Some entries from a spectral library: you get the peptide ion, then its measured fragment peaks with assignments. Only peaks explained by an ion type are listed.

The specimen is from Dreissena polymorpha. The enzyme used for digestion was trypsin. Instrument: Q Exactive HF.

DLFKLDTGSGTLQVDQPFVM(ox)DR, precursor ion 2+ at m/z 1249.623
175.119 (0.70) y1
201.123 (0.42) a2
229.119 (0.75) b2
276.171 (1.00) int(FK)
290.147 (0.19) y2
357.212 (0.12) int(KLD)
373.182 (0.26) y3-CH4SO
376.187 (0.43) b3
389.254 (0.05) int(LFK)
437.180 (0.22) y3
458.263 (0.05) int(KLDT)
472.252 (0.14) y4-CH4SO
486.271 (0.10) b4-H2O
504.283 (0.31) b4
536.253 (0.13) y4
589.370 (0.13) a5
599.356 (0.41) b5-H2O
617.367 (0.78) b5
683.319 (0.09) y5
716.375 (0.70) y6-CH4SO
732.393 (0.67) b6
780.372 (0.82) y6
815.432 (0.09) b7-H2O
833.441 (0.16) b7
844.431 (0.96) y7-CH4SO
873.432 (0.05) b8-NH3
891.409 (0.24) y7-NH3
908.431 (0.88) y7
959.457 (0.43) y8-CH4SO
977.492 (0.11) b9
1023.458 (0.39) y8
1030.030 (0.13) y19-CH4SO++
1053.518 (0.05) y19-NH3++
1062.027 (0.11) y19++
1117.558 (0.10) b11-H2O
1122.532 (0.30) y9
1135.561 (0.14) b11
1186.592 (0.31) y10-CH4SO
1230.641 (0.09) b12-H2O
1231.643 (0.10) b12-H2O iso1
1240.606 (0.11) precursor-H2O++
1299.673 (0.22) y11-CH4SO
1363.671 (0.24) y11
1376.709 (0.13) b13
1400.722 (0.15) y12-CH4SO
1457.740 (0.37) y13-CH4SO
1464.715 (0.13) y12
1475.770 (0.10) b14
1476.779 (0.12) b14 iso1
1544.769 (0.28) y14-CH4SO
1590.800 (0.40) b15
1601.793 (0.58) y15-CH4SO
1665.793 (0.39) y15
1702.848 (0.59) y16-CH4SO
1749.817 (0.05) y16-NH3
1766.845 (0.38) y16
1817.877 (0.74) y17-CH4SO
1863.863 (0.06) y17-H2O
1864.849 (0.11) y17-NH3
1881.882 (0.37) y17
1930.956 (0.55) y18-CH4SO
1994.951 (0.28) y18
Probability: 90%

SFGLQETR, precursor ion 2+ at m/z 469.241
84.045 (0.03) Imm-E-H2O
86.097 (0.22) Imm-L/I
101.071 (0.04) Imm-Q
120.081 (0.27) Imm-F
143.118 (0.06) int(GL-CO)
158.093 (0.02) y1-NH3
171.112 (0.04) int(GL)
175.119 (0.09) y1
207.113 (1.00) a2
235.107 (0.14) b2
242.151 (0.02) int(LQ)
258.108 (0.02) int(QE)
259.139 (0.04) y2-NH3
276.167 (0.17) y2
292.129 (0.11) b3
299.172 (0.02) int(GLQ)
388.184 (0.01) y3-NH3
405.209 (0.06) b4
515.262 (0.02) b5-H2O
516.241 (0.05) b5-NH3
533.268 (0.16) b5
646.350 (0.06) y5
686.349 (0.02) y6-NH3
703.373 (0.52) y6
Probability: 99%

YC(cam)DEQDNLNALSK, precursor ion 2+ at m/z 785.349
129.102 (0.52) y1-H2O
130.087 (0.08) y1-NH3
133.043 (0.10) Imm-C(cam)
136.076 (1.00) Imm-Y
147.113 (0.17) y1
216.134 (0.07) y2-H2O
234.145 (0.38) y2
296.106 (0.06) a2
324.100 (0.30) b2
347.231 (0.08) y3
405.108 (0.07) int(C(cam)DE)
418.268 (0.20) y4
439.125 (0.20) b3
532.307 (0.23) y5
645.388 (0.06) y6
759.431 (0.08) y7
874.460 (0.20) y8
985.509 (0.08) y9-NH3
1002.523 (0.09) y9
1131.552 (0.06) y10
1246.590 (0.24) y11
Probability: 99%

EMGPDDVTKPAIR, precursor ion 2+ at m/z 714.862
102.055 (0.14) a1
127.086 (0.23) int(GP-CO)
155.081 (0.07) int(GP)
158.092 (0.05) y1-NH3
175.119 (0.67) y1
185.092 (0.32) int(PD-CO)
201.123 (0.05) int(VT)
213.086 (0.14) int(PD)
230.150 (0.05) int(TK)
233.095 (0.21) a2
243.078 (0.11) b2-H2O
270.109 (0.26) int(GPD)
328.113 (0.31) int(PDD)
385.135 (0.37) int(GPDD)
439.267 (0.05) y4-NH3
450.268 (0.14) y8++
456.292 (1.00) y4
556.311 (0.28) y10++
575.813 (0.07) y11-H2O++
584.388 (0.32) y5
584.817 (0.44) y11++
627.201 (0.06) b6-H2O
650.344 (0.06) y12++
685.439 (0.80) y6
705.862 (0.21) precursor-H2O++
706.353 (0.16) precursor-NH3++
784.506 (0.31) y7
899.528 (0.30) y8
1168.639 (0.29) y11
Probability: 99%

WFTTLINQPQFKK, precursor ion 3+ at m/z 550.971
120.081 (1.00) Imm-F
129.102 (0.52) y1-H2O
130.086 (0.15) y1-NH3
147.113 (0.16) y1
159.091 (0.47) Imm-W
275.207 (0.07) y2
306.159 (0.18) a2
324.197 (0.03) y5++
334.153 (0.02) b2
373.185 (0.09) int(PQF)
422.275 (0.10) y3
445.246 (0.04) y7++
501.283 (0.07) int(PQFK)
647.388 (0.43) y5
758.416 (0.12) y6-NH3
872.461 (0.07) y7-NH3
889.486 (0.26) y7
1002.572 (0.14) y8
1115.653 (0.02) y9
Probability: 99%

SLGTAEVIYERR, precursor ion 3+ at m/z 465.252
102.055 (0.02) Imm-E
112.087 (0.02) Imm-R-NH3
131.081 (0.02) int(GT-CO)
136.076 (0.10) Imm-Y
141.065 (0.05) int(GT-H2O)
145.097 (0.01) int(TA-CO)
159.076 (0.08) int(GT)
166.115 (0.01) y2++
173.092 (0.05) int(TA)
173.128 (1.00) a2
175.119 (0.29) y1
183.112 (0.02) b2-H2O
201.087 (0.06) int(AE)
201.123 (0.14) b2
300.155 (0.05) int(AEV)
331.220 (0.06) y2
359.155 (0.06) int(GTAE)
412.216 (0.02) b5-H2O
418.245 (0.09) y6++
443.236 (0.02) y3-NH3
482.761 (0.02) y7++
518.279 (0.06) y8++
568.808 (0.05) y9++
588.312 (0.07) y10-H2O++
597.318 (0.42) y10++
606.298 (0.08) y4-NH3
623.327 (0.02) y4
719.379 (0.11) y5-NH3
736.407 (0.03) y5
818.447 (0.03) y6-NH3
947.501 (0.02) y7-NH3
Probability: 99%